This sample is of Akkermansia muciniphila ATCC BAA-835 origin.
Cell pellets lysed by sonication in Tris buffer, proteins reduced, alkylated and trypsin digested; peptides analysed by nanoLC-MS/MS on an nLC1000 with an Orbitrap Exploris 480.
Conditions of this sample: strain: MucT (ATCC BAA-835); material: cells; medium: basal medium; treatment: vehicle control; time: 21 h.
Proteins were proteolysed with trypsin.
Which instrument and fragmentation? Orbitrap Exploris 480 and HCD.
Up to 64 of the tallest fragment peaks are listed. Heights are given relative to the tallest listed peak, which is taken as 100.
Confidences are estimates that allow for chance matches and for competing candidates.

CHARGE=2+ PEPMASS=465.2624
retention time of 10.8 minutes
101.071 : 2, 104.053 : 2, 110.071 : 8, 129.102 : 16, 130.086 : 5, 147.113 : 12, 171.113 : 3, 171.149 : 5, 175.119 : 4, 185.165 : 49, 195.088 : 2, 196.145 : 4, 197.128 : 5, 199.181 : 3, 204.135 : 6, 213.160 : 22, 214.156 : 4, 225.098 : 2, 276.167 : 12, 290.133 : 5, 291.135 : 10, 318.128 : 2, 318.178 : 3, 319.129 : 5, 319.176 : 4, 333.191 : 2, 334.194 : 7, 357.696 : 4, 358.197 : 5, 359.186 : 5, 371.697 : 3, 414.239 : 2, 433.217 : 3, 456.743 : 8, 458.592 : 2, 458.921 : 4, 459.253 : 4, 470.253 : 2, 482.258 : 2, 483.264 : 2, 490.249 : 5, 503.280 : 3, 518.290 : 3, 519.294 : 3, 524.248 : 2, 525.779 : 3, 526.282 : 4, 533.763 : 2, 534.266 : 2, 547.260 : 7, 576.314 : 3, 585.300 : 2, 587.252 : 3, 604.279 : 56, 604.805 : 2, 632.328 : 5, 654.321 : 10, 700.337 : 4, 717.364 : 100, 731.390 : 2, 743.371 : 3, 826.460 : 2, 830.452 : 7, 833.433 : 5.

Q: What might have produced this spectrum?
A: VIIGNNGSR (high)

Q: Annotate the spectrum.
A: 717.364 y7, 604.279 y6, 185.165 a2, 213.160 b2, 456.743 precursor-NH3^2+, 830.452 y8, 547.260 y5, 359.186 y7^2+, 700.337 y7-NH3, 175.119 y1, 319.176 y3, 587.252 y6-NH3, 433.217 y4, 171.113 internal IG

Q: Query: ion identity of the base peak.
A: That's y7 at m/z 717.364, in other words the last 7 residues (IGNNGSR), charge 1+.

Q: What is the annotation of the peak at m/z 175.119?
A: That's y1 at m/z 175.119, in other words the last residue (R), charge 1+.

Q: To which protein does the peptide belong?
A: 17 kDa surface antigen (Amuc_1310, B2URP9), residues 147 to 155.

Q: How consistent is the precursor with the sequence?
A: theoretical_mz=465.2618; error=+1.3 ppm.